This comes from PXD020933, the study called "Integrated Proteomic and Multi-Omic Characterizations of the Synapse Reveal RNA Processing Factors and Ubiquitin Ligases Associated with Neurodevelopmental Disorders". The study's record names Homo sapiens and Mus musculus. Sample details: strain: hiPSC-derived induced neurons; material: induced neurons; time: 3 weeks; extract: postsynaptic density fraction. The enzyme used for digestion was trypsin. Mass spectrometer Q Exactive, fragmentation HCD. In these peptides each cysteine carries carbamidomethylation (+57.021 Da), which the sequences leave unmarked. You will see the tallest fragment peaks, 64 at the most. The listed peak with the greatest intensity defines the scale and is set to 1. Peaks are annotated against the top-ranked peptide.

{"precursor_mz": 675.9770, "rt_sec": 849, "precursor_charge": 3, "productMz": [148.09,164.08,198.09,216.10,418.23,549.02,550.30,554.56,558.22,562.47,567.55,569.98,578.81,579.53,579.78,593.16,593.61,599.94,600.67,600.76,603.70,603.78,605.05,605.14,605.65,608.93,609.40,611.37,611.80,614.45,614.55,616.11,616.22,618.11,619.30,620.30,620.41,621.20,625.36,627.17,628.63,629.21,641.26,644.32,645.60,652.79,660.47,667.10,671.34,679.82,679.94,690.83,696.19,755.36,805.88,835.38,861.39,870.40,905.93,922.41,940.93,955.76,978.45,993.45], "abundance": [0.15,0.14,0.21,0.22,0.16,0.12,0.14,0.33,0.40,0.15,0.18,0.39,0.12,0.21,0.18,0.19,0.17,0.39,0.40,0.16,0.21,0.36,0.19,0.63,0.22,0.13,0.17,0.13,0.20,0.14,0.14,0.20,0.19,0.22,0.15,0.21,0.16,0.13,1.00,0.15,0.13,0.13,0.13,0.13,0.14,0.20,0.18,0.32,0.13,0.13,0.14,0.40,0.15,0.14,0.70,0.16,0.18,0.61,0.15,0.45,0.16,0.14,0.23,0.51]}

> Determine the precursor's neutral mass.
2024.909 Da, the result of (m/z minus 1.00728) times 3.

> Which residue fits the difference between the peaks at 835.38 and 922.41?
The gap amounts to 87.03; the matching residue is serine (S) at residue mass 87.03.

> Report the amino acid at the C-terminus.
K (lysine).

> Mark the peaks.
b3-H2O+ 198.09, b3+ 216.10, y4+ 418.23, y12++ 611.80, y6+ 619.30, y14++ 690.83, y15++ 755.36, y16++ 805.88, y8+ 835.38, y17-H2O++ 861.39, y17++ 870.40, y18++ 905.93, y9+ 922.41, y19-NH3++ 940.93, y10+ 993.45

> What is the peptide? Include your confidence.
AGSAETESATKASTDNSPSSK, confident

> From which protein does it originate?
Neuromodulin (GAP43, P17677, Homo sapiens), residues 135 to 155.

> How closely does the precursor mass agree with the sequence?
By calculation the m/z is 675.9784, which means an error of -2.1 ppm.